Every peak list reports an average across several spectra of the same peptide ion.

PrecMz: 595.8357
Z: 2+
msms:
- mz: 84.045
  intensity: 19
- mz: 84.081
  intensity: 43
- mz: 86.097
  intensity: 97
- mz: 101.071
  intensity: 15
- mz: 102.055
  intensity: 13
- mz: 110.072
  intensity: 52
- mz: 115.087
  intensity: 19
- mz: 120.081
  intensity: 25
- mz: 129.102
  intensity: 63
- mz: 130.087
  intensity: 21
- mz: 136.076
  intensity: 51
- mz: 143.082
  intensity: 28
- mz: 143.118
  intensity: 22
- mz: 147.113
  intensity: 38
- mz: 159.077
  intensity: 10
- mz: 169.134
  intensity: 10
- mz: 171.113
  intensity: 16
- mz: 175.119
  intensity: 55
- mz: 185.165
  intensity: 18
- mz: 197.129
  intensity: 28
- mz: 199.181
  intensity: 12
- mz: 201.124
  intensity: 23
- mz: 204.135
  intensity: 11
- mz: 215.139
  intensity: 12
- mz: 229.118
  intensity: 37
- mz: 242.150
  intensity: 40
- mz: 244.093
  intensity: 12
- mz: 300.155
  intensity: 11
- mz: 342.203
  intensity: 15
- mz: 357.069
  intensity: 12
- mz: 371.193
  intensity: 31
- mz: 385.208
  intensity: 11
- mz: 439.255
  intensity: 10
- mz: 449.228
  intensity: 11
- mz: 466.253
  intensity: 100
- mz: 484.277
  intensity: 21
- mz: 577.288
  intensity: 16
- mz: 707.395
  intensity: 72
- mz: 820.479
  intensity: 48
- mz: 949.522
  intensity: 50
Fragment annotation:
E-H2O immonium 84.05
L/I immonium 86.10
Q immonium 101.07
E immonium 102.06
H immonium 110.07
a2 115.09
b2 143.08
int(AV-CO) 143.12
int(AV) 171.11
y1 175.12
int(VE-CO) 201.12
int(VE) 229.12
b3 242.15
int(AVE) 300.16
int(VEL) 342.20
b4 371.19
y4-NH3 449.23
y4 466.25
b5 484.28
y5-NH3 577.29
y6 707.40
y7 820.48
y8 949.52
Possible identities:
- AAVELIQPGHR - 99%
Mods: none; Formula: C52H87N17O15; Theoretical neutral mass: 1189.6568 Da; Matched intensity: 68%; Bonds covered: 6 of 10; Source protein: Putative aga operon transcriptional repressor (agaR, P0ACK2); Residues: 99-109

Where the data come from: The sample derives from Escherichia coli. The technique used to fragment the peptides was HCD.